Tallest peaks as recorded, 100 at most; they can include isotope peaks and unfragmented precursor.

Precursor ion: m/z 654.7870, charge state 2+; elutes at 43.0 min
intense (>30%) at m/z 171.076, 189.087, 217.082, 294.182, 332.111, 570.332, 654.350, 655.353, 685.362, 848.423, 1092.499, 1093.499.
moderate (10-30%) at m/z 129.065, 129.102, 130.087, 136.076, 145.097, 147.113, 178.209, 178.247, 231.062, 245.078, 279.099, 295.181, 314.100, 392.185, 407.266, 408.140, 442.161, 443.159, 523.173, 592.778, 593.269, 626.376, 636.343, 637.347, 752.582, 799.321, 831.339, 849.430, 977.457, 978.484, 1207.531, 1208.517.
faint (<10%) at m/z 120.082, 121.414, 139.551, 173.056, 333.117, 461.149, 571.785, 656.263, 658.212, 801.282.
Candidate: TDDEYDYLFK (almost certain, 99%)
Elemental formula: C60H81N11O22 | Precursor mass error: +2.8 ppm | Bonds covered: 9 of 9 | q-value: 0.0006 | Measured neutral mass: 1307.559 Da | Stretches of unproven order: none
Fragment matches: y1 at 147.11, y2 at 294.18, y3 at 407.27, y4 at 570.33, y5 at 685.36, y6 at 848.42, y7 at 977.46, y8 at 1092.50, y9 at 1207.53, b2 at 217.08, b3 at 332.11, b4 at 461.15, y1-18 at 129.10, y1-17 at 130.09, b3-18 at 314.10, a2 at 189.09, int DD at 231.06, int DE at 245.08, int YD at 279.10, int DYL at 392.19, int DEY at 408.14, int YDY at 442.16, int DDEY at 523.17, imm(F) at 120.08, imm(Y) at 136.08, b3+i at 333.12, y6+i at 849.43, y8+i at 1093.50

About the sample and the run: The sample was taken from Pyropia haitanensis. Recorded for this sample: material: thalli; treatment: hydrated (control). The enzyme used for digestion was trypsin. The instrument in this experiment was Orbitrap Fusion Lumos; ions were fragmented by HCD.